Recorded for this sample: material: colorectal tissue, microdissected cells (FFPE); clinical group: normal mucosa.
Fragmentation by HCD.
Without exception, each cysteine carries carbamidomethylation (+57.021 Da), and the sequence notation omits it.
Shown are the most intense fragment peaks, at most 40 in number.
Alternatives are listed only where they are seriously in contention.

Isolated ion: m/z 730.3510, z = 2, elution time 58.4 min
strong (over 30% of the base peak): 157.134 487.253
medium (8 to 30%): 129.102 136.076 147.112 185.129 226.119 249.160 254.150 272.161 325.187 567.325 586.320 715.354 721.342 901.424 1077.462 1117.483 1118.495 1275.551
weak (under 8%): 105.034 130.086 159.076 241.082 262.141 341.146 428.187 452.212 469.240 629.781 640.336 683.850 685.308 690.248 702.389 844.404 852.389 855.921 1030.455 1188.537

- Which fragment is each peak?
  147.112: y1 | 262.141: y2 | 487.253: y4 | 586.320: y5 | 715.354: y6 | 844.404: y7 | 901.424: y8 | 1030.455: y9 | 1117.483: y10 | 1188.537: y11 | 1275.551: y12 | 185.129: b2 | 272.161: b3 | 129.102: y1-H2O | 130.086: y1-NH3 | 469.240: y4-H2O | 629.781: y12-NH3 2+ | 254.150: b3-H2O | 325.187: b4-H2O | 157.134: a2 | 721.342: p-H2O 2+ | 159.076: internal SA | 226.119: internal PQ | 341.146: internal PQD | 1118.495: y10 13C

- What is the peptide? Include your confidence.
  1. ALSASEGEEVPQDK: 99%

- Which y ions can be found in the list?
  y1, y2, y4, y5, y6, y7, y8, y9, y10, y11 and y12.

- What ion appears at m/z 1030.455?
  The ion observed at m/z 1030.455 is y9. It represents the last 9 residues (EGEEVPQDK), charge 1+.